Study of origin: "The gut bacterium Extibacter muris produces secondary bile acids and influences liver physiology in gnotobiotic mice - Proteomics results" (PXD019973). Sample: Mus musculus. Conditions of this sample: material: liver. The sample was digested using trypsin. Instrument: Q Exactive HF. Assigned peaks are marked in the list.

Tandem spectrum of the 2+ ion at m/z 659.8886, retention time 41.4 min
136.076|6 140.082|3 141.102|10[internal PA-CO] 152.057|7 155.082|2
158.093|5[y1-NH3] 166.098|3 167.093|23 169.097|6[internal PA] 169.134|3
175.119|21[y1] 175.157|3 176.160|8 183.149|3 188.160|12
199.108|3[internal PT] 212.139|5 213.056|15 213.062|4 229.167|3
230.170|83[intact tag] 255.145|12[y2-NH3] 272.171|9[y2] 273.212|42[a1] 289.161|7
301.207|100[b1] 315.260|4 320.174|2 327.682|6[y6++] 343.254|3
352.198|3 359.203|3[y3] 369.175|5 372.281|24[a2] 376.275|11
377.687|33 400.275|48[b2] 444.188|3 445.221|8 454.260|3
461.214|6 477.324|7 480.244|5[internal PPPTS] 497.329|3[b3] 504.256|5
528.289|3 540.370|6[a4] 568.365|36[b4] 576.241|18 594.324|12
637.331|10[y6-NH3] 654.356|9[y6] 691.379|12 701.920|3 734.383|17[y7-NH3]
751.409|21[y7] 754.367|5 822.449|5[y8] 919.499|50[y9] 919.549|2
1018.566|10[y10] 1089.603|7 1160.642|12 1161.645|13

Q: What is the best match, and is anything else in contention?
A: [TMT6plex]-AVPAPPPTSPR
Assignment confidence: 0.99